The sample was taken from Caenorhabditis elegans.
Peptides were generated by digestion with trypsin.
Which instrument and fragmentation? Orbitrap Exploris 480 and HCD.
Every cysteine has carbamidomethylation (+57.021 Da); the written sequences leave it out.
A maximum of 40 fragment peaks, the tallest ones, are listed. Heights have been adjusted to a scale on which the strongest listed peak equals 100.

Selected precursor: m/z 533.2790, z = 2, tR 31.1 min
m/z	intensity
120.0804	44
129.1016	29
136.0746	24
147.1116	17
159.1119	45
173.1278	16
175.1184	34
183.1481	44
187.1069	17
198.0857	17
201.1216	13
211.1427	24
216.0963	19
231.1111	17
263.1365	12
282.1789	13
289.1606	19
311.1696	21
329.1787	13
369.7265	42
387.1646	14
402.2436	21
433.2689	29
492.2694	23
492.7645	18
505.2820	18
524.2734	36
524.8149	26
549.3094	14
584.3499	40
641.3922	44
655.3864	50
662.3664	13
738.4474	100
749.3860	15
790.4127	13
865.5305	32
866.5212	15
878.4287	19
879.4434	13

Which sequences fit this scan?
QFQM(ox)LLNR
Assignment confidence: 0.99

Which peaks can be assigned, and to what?
  175.1184 y1
  289.1606 y2
  402.2436 y3
  662.3664 y5
  790.4127 y6
  387.1646 b3-NH3
  524.2734 p-H2O^2+
  120.0804 F immonium

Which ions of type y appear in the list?
y1, y2, y3, y5 and y6.

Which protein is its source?
Small Nuclear RNA (snRNA) Associated protein (sna-2, Q94050), residues 55 to 62.

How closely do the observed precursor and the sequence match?
-0.2 ppm, based on a calculated m/z of 533.2791.